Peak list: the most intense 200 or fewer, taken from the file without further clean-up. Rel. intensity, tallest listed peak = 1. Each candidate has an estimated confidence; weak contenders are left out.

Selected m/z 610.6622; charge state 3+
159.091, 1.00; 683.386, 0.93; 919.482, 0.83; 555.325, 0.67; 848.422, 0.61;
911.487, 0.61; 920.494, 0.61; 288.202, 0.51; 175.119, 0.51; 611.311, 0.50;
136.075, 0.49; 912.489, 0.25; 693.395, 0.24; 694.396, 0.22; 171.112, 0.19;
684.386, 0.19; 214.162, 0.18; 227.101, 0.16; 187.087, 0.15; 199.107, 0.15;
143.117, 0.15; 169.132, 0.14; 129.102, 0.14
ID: RVLADAGIDPEYLELR (high)
PTMs: none
Elemental formula: C81H132N22O26
Share of listed intensity explained: 65%
Neutral mass: 1828.965 Da
Assigned peaks: 136.075 is Imm-Y | 143.117 is GI-CO internal | 171.112 is GI internal | 175.119 is y1+ | 199.107 is PE-CO internal | 227.101 is PE internal | 288.202 is y2+ | 555.325 is b5+ | 683.386 is b7+ | 684.386 is b7+ 13C | 693.395 is y5+ | 694.396 is y5+ 13C | 911.487 is b9+ | 912.489 is b9+ 13C | 919.482 is y7+

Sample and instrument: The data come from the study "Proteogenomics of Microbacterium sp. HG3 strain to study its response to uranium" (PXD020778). Sampled organism(s): Microbacterium sp. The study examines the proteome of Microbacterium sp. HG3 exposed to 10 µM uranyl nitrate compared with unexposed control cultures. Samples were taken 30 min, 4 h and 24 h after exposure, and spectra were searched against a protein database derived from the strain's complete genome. Conditions of this sample: strain: HG3. Enzymatic digestion was performed using trypsin. Source instrument: Q Exactive HF.